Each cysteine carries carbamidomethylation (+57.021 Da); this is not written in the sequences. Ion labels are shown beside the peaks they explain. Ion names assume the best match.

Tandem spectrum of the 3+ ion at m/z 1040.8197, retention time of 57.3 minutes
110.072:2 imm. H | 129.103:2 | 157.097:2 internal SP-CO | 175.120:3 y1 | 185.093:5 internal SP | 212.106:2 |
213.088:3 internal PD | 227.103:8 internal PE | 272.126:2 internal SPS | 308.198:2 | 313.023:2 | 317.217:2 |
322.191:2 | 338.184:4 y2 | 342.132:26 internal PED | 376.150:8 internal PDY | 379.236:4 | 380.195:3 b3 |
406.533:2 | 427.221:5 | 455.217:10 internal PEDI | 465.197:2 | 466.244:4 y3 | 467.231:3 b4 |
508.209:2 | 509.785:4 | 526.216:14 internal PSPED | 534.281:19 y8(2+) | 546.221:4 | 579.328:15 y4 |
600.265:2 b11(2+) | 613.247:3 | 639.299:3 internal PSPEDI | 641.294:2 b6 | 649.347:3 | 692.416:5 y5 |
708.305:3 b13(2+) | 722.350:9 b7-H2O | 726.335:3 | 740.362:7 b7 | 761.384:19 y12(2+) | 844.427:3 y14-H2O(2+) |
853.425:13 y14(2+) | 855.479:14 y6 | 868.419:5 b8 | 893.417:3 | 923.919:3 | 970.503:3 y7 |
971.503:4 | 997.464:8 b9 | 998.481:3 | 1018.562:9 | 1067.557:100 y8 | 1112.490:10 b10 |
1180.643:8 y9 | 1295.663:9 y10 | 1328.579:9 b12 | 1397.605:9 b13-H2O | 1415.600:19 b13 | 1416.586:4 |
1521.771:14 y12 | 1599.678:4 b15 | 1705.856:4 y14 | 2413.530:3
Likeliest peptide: LEHSSSVQEDSESPSPEDIPDYLLQYR [99%]
Explained intensity: 85%
Bond coverage: 21 of 26
Protein: RNA polymerase II elongation factor ELL3 (ELL3, Q9HB65)
Protein positions: 266-292
Measured neutral mass: 3119.437 Da

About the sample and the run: The sample analysed here came from Homo sapiens. The peptides result from digestion with trypsin. Fragmentation | HCD.